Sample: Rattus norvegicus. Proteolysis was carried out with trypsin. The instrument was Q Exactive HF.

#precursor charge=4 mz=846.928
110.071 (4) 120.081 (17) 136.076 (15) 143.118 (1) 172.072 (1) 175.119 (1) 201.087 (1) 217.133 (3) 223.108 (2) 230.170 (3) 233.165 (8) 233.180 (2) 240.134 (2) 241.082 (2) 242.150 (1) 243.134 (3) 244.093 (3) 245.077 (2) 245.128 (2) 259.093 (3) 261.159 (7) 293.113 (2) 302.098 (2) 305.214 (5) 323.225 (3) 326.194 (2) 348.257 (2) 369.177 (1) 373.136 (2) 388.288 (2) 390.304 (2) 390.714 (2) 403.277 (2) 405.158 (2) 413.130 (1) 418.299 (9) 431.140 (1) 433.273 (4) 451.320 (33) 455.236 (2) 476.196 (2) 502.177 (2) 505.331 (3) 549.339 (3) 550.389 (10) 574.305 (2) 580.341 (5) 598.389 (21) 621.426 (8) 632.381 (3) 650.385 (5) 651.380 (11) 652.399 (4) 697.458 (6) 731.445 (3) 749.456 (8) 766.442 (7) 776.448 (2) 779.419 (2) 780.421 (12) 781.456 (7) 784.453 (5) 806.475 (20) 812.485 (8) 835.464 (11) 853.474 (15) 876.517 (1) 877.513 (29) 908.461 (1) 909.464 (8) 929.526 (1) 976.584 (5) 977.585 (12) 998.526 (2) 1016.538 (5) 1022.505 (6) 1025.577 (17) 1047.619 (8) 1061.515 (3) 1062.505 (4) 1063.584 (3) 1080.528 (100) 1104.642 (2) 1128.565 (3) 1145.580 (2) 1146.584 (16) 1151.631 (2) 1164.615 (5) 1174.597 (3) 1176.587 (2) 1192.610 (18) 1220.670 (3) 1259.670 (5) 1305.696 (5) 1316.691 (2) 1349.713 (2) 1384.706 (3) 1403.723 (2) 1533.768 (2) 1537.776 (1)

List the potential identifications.
[TMTpro]-ISFNSYELGSLQAEDDASQPFC[Carbamidomethyl]AVK[TMTpro]
P(correct): 0.99

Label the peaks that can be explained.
[(120.081, "immonium F"), (136.076, "immonium Y"), (302.098, "int(DDA)"), (305.214, "cleaved tag"), (390.304, "a1"), (405.158, "int(PFC[Carbamidomethyl])"), (418.299, "b1"), (431.140, "int(AEDD)"), (451.320, "y1"), (476.196, "int(PFC[Carbamidomethyl]A)"), (505.331, "b2"), (550.389, "y2"), (621.426, "y3"), (652.399, "b3"), (766.442, "b4"), (781.456, "y4"), (835.464, "b5-H2O"), (853.474, "b5"), (998.526, "b6-H2O"), (1016.538, "b6"), (1025.577, "y6"), (1145.580, "b7"), (1384.706, "b10-H2O")]

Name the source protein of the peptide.
Protein kinase C delta type (Prkcd, P09215), residues 7 to 31.

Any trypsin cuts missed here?
None were missed.

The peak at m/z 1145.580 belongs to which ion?
It is b7 at m/z 1145.580: the first 7 residues (ISFNSYE), charge 1+.

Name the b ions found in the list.
b1, b2, b3, b4, b5, b6 and b7.